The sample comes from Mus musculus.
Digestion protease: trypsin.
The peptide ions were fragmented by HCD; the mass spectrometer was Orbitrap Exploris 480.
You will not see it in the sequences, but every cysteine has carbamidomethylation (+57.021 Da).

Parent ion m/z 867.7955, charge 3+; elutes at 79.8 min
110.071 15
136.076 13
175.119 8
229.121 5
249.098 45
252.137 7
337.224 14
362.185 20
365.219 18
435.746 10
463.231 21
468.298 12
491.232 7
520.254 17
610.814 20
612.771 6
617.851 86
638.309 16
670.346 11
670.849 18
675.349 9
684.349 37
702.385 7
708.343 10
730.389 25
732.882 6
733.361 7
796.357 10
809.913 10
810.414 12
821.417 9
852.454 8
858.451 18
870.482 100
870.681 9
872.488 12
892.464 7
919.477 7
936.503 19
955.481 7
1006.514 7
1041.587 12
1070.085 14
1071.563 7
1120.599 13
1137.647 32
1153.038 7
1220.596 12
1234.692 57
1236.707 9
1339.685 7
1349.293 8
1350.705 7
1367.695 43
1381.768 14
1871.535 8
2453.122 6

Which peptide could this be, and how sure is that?
[Gln->pyro-Glu]-QHLTGPLPQHQFPPGIPTGFPVPR (confidence 0.99)

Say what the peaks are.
[(175.119, "y1"), (468.298, "y4"), (870.482, "y8"), (435.746, "y8++"), (1137.647, "y11"), (1234.692, "y12"), (617.851, "y12++"), (1381.768, "y13"), (936.503, "y17++"), (1041.587, "y19++"), (1070.085, "y20++"), (1120.599, "y21++"), (249.098, "b2"), (362.185, "b3"), (463.231, "b4"), (520.254, "b5"), (730.389, "b7"), (610.814, "b11++"), (1367.695, "b12"), (684.349, "b12++"), (732.882, "b13++"), (809.913, "b15++"), (810.414, "b8-NH3"), (675.349, "b12-H2O++"), (252.137, "internal-PPG"), (365.219, "internal-GPLP"), (638.309, "internal-PQHQF"), (110.071, "imm H")]

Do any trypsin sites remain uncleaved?
None were missed.

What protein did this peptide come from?
Tyrosine-protein phosphatase non-receptor type 23 (Ptpn23, Q6PB44), residues 951 to 974.

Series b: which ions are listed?
b2, b3, b4, b5, b7, b11, b12, b13 and b15.

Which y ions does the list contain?
y1, y4, y8, y11, y12, y13, y17, y19, y20 and y21.